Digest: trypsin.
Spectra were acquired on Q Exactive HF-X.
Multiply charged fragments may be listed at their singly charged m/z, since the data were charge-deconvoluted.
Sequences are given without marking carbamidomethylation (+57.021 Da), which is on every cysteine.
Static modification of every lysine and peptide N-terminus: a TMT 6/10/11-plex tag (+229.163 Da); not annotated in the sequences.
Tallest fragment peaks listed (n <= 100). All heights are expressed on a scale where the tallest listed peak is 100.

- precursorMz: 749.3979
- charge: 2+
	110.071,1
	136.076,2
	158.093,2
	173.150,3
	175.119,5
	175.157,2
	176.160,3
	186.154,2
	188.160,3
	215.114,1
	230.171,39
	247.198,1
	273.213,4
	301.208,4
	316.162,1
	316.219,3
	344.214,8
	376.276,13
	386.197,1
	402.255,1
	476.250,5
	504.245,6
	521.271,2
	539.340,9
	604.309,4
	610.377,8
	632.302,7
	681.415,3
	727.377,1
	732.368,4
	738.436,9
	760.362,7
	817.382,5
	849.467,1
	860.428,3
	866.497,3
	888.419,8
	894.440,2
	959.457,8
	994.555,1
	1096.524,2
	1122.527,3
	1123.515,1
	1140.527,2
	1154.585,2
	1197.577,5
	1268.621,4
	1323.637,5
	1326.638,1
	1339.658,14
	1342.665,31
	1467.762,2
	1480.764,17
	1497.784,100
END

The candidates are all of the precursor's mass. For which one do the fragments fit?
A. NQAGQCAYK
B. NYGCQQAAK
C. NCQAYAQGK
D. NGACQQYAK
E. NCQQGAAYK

Choice E (NCQQGAAYK). Matching b and y ions: 8 for A, 4 for B, 8 for C, 10 for D and 16 for E.

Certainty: 0.99
Fragment annotation: 376.276 -> y1, 539.340 -> y2, 610.377 -> y3, 681.415 -> y4, 738.436 -> y5, 866.497 -> y6, 994.555 -> y7, 1154.585 -> y8, 344.214 -> b1, 504.245 -> b2, 632.302 -> b3, 760.362 -> b4, 817.382 -> b5, 888.419 -> b6, 959.457 -> b7, 1122.527 -> b8, 849.467 -> y6-NH3, 316.219 -> a1, 476.250 -> a2, 604.309 -> a3, 732.368 -> a4, 860.428 -> a6, 1497.784 -> parent, 136.076 -> imm(Y), 230.171 -> intact tag